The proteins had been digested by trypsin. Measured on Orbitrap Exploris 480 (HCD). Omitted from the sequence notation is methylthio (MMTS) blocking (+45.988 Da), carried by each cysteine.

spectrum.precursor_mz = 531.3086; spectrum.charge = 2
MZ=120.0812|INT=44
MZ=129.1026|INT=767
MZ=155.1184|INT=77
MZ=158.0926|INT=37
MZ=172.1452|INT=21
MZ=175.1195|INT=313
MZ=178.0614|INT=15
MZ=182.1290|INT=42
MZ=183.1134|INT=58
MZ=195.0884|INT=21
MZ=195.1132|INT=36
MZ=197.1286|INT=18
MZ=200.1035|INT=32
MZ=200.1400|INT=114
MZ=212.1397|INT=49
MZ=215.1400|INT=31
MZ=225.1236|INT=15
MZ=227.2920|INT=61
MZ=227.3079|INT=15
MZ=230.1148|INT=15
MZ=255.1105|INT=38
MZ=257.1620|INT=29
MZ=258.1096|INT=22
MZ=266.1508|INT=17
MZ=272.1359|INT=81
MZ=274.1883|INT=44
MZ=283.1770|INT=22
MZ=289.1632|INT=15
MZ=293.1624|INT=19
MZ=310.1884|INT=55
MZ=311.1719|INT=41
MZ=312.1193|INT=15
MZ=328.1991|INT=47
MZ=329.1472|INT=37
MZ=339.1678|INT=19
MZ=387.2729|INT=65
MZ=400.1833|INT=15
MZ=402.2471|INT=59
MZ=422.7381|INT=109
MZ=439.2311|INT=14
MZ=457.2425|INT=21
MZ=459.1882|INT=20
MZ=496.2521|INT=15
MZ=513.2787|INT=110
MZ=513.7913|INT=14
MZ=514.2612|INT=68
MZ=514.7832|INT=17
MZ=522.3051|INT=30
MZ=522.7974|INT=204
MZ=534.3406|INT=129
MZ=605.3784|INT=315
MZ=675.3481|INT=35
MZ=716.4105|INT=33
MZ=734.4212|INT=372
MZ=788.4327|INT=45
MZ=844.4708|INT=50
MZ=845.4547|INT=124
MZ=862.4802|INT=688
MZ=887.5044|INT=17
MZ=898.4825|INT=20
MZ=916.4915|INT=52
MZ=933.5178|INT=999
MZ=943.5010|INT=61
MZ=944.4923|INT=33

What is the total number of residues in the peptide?
The peptide has 9 residues.

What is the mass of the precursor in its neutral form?
A neutral mass of 1060.603 Da follows from (m/z − 1.00728) × 2.

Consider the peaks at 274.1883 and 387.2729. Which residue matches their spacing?
The two peaks differ by 113.0846; this matches leucine or isoleucine (L/I), residue mass 113.0841.

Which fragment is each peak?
[(175.1195, "y1 +R"), (274.1883, "y2 +V"), (387.2729, "y3 +L"), (534.3406, "y4 +F"), (605.3784, "y5 +A"), (734.4212, "y6 +E"), (862.4802, "y7 +Q"), (933.5178, "y8 +A"), (200.1400, "b2 +KA"), (328.1991, "b3 +Q"), (457.2425, "b4 +E"), (675.3481, "b6 +AF"), (788.4327, "b7 +L"), (887.5044, "b8 +V"), (158.0926, "y1-NH3"), (257.1620, "y2-NH3"), (716.4105, "y6-H2O"), (844.4708, "y7-H2O"), (845.4547, "y7-NH3"), (422.7381, "y7-H2O^2"), (916.4915, "y8-NH3"), (182.1290, "b2-H2O"), (183.1134, "b2-NH3"), (310.1884, "b3-H2O"), (311.1719, "b3-NH3"), (439.2311, "b4-H2O"), (172.1452, "a2"), (522.3051, "parent-H2O^2"), (522.7974, "parent-NH3^2"), (200.1035, "internal AQ"), (230.1148, "internal QE-CO"), (258.1096, "internal QE"), (329.1472, "internal AQE"), (400.1833, "internal AQEA"), (120.0812, "immonium F")]

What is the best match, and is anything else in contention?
{"KAQEAFLVR": 0.99}

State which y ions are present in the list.
y1, y2, y3, y4, y5, y6, y7 and y8.

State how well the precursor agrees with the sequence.
The m/z should be 531.3087 in theory, so the error is -0.3 ppm.

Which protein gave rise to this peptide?
Fructose-bisphosphate aldolase 6, cytosolic (FBA6, Q9SJQ9), residues 317 to 325.

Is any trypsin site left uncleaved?
1 left uncut: after K1.